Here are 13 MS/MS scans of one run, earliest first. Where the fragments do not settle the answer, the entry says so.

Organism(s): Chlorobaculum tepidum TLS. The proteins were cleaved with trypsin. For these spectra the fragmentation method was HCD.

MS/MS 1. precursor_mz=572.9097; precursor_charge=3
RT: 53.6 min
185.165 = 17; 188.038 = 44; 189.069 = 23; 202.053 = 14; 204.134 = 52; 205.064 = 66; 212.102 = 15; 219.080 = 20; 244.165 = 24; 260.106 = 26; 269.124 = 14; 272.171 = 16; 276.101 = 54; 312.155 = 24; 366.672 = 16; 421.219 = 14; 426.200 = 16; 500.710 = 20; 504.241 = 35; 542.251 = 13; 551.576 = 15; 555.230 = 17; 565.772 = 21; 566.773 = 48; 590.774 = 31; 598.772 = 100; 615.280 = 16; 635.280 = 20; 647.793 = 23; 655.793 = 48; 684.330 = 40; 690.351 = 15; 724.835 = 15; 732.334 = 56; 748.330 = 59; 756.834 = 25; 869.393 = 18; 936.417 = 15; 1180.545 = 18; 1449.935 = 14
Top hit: GM[Oxidation]AM[Oxidation]NPVDHPMGGGEGK
Estimated confidence: 0.98
PTMs: oxidation on M2 and oxidation on M4
Mass error: +0.4 ppm
Assignments: 189.069 (MG internal); 204.134 (y2); 205.064 (b2); 212.102 (b3-CH4SO); 219.080 (M[Oxidation]A internal); 276.101 (b3); 312.155 (PVD internal); 366.672 (y8²⁺); 426.200 (NPVD internal); 504.241 (y6); 542.251 (y11²⁺); 551.576 (precursor-CH4SO³⁺); 590.774 (y12²⁺); 635.280 (y7); 647.793 (y13²⁺); 724.835 (y15-CH4SO²⁺); 732.334 (y8); 756.834 (y15²⁺); 869.393 (y9); 1180.545 (y12)

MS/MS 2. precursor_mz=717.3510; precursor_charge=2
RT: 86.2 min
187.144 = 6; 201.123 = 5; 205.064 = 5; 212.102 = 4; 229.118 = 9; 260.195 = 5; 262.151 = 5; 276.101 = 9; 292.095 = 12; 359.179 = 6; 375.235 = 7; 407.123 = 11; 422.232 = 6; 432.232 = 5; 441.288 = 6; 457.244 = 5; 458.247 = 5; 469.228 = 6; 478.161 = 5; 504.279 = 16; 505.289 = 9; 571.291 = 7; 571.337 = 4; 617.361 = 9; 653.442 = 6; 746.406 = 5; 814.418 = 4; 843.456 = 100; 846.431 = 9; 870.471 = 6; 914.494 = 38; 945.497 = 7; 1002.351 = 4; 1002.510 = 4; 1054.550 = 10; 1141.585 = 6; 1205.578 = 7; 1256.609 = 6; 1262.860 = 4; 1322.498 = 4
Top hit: IDSGM[Oxidation]APEIEISR
Estimated confidence: 0.99
PTMs: oxidation on M5
Mass error: +0.5 ppm
Assignments: 201.123 (a2); 205.064 (GM[Oxidation] internal); 229.118 (b2); 262.151 (y2); 276.101 (GM[Oxidation]A internal); 292.095 (SGM[Oxidation] internal); 375.235 (y3); 407.123 (DSGM[Oxidation] internal); 422.232 (y7²⁺); 469.228 (PEIE internal); 504.279 (y4); 617.361 (y5); 746.406 (y6); 843.456 (y7); 914.494 (y8); 1054.550 (y10-CH4SO); 1141.585 (y11-CH4SO); 1205.578 (y11); 1256.609 (y12-CH4SO)

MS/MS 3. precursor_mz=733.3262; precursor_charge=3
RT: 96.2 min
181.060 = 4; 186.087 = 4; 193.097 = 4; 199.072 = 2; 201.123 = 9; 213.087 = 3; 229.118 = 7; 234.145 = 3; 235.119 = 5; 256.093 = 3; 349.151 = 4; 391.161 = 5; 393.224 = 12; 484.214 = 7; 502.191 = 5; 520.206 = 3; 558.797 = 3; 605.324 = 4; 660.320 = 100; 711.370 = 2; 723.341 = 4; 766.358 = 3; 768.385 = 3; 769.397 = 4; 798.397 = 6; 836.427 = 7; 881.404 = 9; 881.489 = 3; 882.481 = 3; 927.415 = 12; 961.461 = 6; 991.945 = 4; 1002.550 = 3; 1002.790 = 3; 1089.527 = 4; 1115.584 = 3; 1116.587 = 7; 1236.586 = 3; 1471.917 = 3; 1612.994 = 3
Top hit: ESGYTEPDPRDDLSGADFAR
Estimated confidence: 0.90
PTMs: none
Mass error: +0.4 ppm
Assignments: 199.072 (b2-H2O); 201.123 (LS internal); 213.087 (PD internal); 256.093 (b3-H2O); 391.161 (GADF internal); 393.224 (y3); 484.214 (DPRD internal); 520.206 (b5-H2O); 660.320 (y12²⁺); 723.341 (y7); 766.358 (y14²⁺); 836.427 (y8); 881.404 (y16²⁺)
Probably co-isolated: VEFGAYSYTVNSK, 2+, precursor 732.85. Ions: 229.118 (b2); 234.145 (y2); 711.370 (y6); 798.397 (y7); 961.461 (y8); 1089.527 (y10); 1236.586 (y11)

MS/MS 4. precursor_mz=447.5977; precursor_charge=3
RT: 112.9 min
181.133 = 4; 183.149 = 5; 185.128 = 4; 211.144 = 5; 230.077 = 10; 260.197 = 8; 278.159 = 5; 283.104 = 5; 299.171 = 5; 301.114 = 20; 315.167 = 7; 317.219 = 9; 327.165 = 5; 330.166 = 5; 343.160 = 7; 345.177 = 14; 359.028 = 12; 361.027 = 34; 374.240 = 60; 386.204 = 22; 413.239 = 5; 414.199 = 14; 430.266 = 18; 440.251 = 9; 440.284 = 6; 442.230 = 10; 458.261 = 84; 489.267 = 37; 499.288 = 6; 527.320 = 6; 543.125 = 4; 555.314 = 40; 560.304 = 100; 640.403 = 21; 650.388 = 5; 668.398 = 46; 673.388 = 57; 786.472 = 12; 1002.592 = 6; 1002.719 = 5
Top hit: KTDIPLIADGGIK
Estimated confidence: 0.99
PTMs: none
Mass error: +0.1 ppm
Assignments: 183.149 (IP-CO internal); 185.128 (IA internal); 211.144 (IP internal); 230.077 (DGG internal); 260.197 (y2); 278.159 (b5²⁺); 301.114 (ADGG internal); 317.219 (y3); 327.165 (b3-H2O); 330.166 (TDI internal); 343.160 (DGGI internal); 345.177 (b3); 374.240 (y4); 413.239 (LIAD internal); 430.266 (a4); 440.251 (b4-H2O); 458.261 (b4); 489.267 (y5); 527.320 (a5); 555.314 (b5); 560.304 (y6); 640.403 (a6); 650.388 (b6-H2O); 668.398 (b6); 673.388 (y7); 786.472 (y8)

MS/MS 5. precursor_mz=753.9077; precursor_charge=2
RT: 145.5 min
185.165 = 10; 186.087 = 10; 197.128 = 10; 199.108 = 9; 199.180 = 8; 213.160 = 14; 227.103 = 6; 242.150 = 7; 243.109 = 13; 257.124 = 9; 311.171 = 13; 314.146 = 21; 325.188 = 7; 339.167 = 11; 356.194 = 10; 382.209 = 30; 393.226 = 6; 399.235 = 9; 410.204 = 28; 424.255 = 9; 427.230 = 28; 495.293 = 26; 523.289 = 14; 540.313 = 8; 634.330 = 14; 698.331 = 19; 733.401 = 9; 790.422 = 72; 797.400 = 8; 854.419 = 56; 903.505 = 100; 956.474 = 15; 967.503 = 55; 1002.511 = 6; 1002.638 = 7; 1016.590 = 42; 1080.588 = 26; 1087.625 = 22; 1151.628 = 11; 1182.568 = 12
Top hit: LGANAILGVSM[Oxidation]AFAR
Estimated confidence: 0.99
PTMs: oxidation on M11
Mass error: -1.1 ppm
Assignments: 242.150 (b3); 243.109 (GAN internal); 257.124 (ANA internal); 314.146 (GANA internal); 339.167 (b4-NH3); 356.194 (b4); 393.226 (y3); 399.235 (a5); 410.204 (b5-NH3); 427.230 (b5); 523.289 (b6-NH3); 540.313 (b6); 634.330 (y6-CH4SO); 698.331 (y6); 733.401 (y7-CH4SO); 790.422 (y8-CH4SO); 797.400 (y7); 854.419 (y8); 903.505 (y9-CH4SO); 967.503 (y9); 1016.590 (y10-CH4SO); 1080.588 (y10); 1087.625 (y11-CH4SO); 1151.628 (y11)

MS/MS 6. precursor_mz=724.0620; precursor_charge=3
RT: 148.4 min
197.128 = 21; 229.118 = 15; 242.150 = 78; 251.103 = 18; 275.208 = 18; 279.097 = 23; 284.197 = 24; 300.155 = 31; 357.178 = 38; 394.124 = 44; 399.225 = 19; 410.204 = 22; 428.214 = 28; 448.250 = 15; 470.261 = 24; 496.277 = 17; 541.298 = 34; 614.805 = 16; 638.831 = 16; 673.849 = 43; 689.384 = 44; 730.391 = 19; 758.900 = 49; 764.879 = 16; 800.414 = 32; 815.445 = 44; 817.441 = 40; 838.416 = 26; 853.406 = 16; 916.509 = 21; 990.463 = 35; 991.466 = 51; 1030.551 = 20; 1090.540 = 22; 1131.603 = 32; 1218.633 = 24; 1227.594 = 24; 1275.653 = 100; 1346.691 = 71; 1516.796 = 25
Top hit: AGLADILGLAGSTNVQGEEVKK
Estimated confidence: 0.99
PTMs: none
Mass error: +0.0 ppm
Assignments: 229.118 (DI internal); 242.150 (b3); 275.208 (y2); 284.197 (ILG internal); 300.155 (LAD internal); 357.178 (GLAD internal); 399.225 (DILG internal); 410.204 (b5-H2O); 428.214 (b5); 541.298 (b6); 673.849 (y13²⁺); 689.384 (y6); 730.391 (y14²⁺); 758.900 (y15²⁺); 800.414 (y7-NH3); 815.445 (y16²⁺); 817.441 (y7); 916.509 (y8); 1030.551 (y9); 1131.603 (y10); 1218.633 (y11); 1275.653 (y12); 1346.691 (y13); 1516.796 (y15)

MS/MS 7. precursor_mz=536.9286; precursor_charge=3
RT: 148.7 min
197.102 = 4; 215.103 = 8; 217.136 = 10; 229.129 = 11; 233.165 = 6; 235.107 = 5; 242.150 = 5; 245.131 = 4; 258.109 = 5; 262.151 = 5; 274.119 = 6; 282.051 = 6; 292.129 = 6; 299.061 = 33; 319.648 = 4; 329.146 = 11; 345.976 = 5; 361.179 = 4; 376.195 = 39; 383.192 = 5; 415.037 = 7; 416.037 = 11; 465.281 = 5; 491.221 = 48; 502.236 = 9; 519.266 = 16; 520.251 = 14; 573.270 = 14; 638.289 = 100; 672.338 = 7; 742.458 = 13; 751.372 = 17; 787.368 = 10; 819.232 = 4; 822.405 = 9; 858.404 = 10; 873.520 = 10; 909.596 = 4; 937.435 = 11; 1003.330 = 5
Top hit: MLQEAVDALFDNSR
Estimated confidence: 0.99
PTMs: none
Mass error: +1.6 ppm
Assignments: 215.103 (VD internal); 217.136 (a2); 242.150 (LQ internal); 245.131 (b2); 258.109 (QE internal); 262.151 (y2); 319.648 (y5²⁺); 329.146 (QEA internal); 376.195 (y3); 491.221 (y4); 502.236 (b4); 573.270 (b5); 638.289 (y5); 672.338 (b6); 751.372 (y6); 787.368 (b7); 822.405 (y7); 858.404 (b8); 937.435 (y8)

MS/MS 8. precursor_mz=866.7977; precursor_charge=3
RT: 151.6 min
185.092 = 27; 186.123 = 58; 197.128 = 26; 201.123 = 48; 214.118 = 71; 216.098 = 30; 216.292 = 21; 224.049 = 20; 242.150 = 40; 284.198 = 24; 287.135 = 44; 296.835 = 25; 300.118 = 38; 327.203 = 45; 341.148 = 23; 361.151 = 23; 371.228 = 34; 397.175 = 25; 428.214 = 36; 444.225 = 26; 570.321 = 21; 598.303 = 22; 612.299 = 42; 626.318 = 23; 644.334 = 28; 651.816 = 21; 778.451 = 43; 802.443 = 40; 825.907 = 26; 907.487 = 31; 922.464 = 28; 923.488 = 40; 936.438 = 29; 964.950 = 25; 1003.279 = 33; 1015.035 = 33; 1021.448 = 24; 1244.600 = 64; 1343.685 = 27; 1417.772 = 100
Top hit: AVISQAPSPDSKPAAASIEAAASAFIK
Estimated confidence: 0.60
Runners-up: another sequence or form (0.40)
Assignments: 214.118 (AAA internal); 284.198 (b3); 287.135 (SQA internal); 300.118 (SPD internal); 371.228 (b4); 397.175 (PSPD internal); 428.214 (PDSK internal); 570.321 (b6); 612.299 (PSPDSK internal); 778.451 (y8); 907.487 (y9); 1015.035 (y21²⁺); 1417.772 (y15)

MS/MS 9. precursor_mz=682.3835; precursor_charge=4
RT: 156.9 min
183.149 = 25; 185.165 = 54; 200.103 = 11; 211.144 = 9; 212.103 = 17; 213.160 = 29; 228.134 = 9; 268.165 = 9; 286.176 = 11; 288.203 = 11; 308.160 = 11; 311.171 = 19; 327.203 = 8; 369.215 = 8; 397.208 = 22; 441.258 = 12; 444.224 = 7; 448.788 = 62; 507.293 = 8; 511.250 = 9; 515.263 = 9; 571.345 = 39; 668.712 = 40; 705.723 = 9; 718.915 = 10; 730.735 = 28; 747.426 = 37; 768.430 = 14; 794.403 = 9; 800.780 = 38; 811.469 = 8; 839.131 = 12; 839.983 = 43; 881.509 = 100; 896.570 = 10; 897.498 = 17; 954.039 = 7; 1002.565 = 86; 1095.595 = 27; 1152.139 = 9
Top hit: VINPLGEPIDGKGPINTDIRLPLER
Estimated confidence: 0.99
PTMs: none
Mass error: -2.8 ppm
Assignments: 183.149 (PL-CO internal); 185.165 (a2); 211.144 (PL internal); 212.103 (NP internal); 213.160 (b2); 228.134 (IN internal); 268.165 (PLG internal); 327.203 (b3); 397.208 (PLGE internal); 448.788 (y7²⁺); 668.712 (y18³⁺); 718.915 (y12²⁺); 730.735 (y20³⁺); 747.426 (y13²⁺); 768.430 (y21³⁺); 800.780 (y22³⁺); 811.469 (y14²⁺); 839.983 (y15²⁺); 896.570 (y7); 897.498 (y16²⁺); 954.039 (y17²⁺); 1002.565 (y18²⁺); 1095.595 (y20²⁺); 1152.139 (y21²⁺)

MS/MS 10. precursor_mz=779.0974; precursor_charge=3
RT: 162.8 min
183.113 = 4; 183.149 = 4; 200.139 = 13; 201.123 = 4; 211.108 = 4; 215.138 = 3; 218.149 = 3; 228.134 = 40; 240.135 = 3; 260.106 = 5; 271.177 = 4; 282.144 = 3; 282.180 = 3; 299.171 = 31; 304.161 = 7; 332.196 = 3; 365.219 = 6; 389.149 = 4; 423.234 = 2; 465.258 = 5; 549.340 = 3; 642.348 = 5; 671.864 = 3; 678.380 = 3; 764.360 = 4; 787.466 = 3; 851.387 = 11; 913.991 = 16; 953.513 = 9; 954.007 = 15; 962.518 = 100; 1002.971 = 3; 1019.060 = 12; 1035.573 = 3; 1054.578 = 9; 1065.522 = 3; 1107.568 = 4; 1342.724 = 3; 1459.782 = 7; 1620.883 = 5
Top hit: NLALPPGGRPILATISSFPEER
Estimated confidence: 0.90
PTMs: none
Mass error: +0.3 ppm
Assignments: 183.113 (IS-H2O internal); 200.139 (a2); 201.123 (IS internal); 211.108 (b2-NH3); 215.138 (TI internal); 228.134 (b2); 271.177 (a3); 282.144 (b3-NH3); 282.180 (ALP internal); 299.171 (b3); 304.161 (y2); 365.219 (LPPG internal); 465.258 (PPGGR internal); 764.360 (y6); 851.387 (y7); 913.991 (y17²⁺); 953.513 (y18-H2O²⁺); 954.007 (y18-NH3²⁺); 962.518 (y18²⁺); 1019.060 (y19²⁺); 1054.578 (y20²⁺); 1065.522 (y9); 1459.782 (y13)

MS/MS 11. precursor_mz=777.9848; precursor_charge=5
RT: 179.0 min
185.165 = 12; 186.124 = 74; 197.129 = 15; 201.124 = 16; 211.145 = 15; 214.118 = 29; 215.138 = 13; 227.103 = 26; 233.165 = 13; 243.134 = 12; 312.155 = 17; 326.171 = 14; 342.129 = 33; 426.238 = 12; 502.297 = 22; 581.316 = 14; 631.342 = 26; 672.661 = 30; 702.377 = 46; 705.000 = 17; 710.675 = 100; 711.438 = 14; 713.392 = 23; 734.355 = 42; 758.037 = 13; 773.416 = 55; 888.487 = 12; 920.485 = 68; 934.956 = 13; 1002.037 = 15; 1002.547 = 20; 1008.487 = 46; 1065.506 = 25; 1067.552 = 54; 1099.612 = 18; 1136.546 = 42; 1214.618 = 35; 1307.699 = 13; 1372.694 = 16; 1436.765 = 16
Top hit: KLYADSKGENIIHGSDSAENAAIESAFFFAAEEVVR
Estimated confidence: 0.90
PTMs: none
Mass error: +0.5 ppm
Assignments: 186.124 (KG internal); 215.138 (IE-CO internal); 243.134 (IE internal); 502.297 (y4); 631.342 (y5); 672.661 (b19³⁺); 702.377 (y6); 710.675 (b20³⁺); 734.355 (b21³⁺); 758.037 (b22³⁺); 773.416 (y7); 920.485 (y8); 934.956 (b18-H2O²⁺); 1008.487 (b19²⁺); 1065.506 (b20²⁺); 1067.552 (y9); 1136.546 (b22²⁺); 1214.618 (y10); 1372.694 (y12)

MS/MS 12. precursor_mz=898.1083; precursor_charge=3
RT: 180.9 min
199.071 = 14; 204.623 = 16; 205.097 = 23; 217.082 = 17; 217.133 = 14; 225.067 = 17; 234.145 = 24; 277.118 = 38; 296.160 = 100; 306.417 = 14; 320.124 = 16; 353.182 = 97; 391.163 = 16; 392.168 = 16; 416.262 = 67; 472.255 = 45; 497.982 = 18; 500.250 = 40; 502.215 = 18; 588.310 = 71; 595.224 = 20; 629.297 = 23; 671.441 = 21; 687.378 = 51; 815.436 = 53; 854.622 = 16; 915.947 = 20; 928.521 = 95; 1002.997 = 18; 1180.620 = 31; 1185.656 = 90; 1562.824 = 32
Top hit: [Gln->pyro-Glu]-QLAGFESEADVYDVGTVLQVGDGIAR
Estimated confidence: 0.90
PTMs: cyclisation to pyroglutamate on the N-terminus
Mass error: +0.1 ppm
Assignments: 199.071 (ES-H2O internal); 205.097 (GF internal); 217.082 (ES internal); 277.118 (FE internal); 296.160 (b3); 353.182 (b4); 416.262 (y4); 472.255 (a5); 500.250 (b5); 588.310 (y6); 629.297 (b6); 687.378 (y7); 815.436 (y8); 928.521 (y9); 1185.656 (y12); 1562.824 (y15)

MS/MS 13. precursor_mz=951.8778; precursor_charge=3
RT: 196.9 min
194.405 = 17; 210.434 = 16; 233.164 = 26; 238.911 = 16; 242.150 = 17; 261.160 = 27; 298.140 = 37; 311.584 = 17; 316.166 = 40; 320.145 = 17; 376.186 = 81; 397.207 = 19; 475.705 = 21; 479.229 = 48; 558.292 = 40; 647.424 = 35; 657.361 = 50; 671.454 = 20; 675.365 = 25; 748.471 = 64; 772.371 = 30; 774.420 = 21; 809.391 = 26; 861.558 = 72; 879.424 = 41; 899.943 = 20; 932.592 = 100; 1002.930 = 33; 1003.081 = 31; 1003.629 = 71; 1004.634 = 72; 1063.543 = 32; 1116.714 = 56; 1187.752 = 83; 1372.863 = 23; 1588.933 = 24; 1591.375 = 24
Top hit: FLDVTVPAFYITDAIALAAITFLVLR
Estimated confidence: 0.90
PTMs: none
Mass error: +0.8 ppm
Assignments: 233.164 (a2); 261.160 (b2); 316.166 (PAF internal); 376.186 (b3); 479.229 (PAFY internal); 558.292 (b5-H2O); 647.424 (y5); 657.361 (b6-H2O); 675.365 (b6); 748.471 (y6); 861.558 (y7); 932.592 (y8); 1003.629 (y9); 1004.634 (y9+i); 1116.714 (y10); 1187.752 (y11)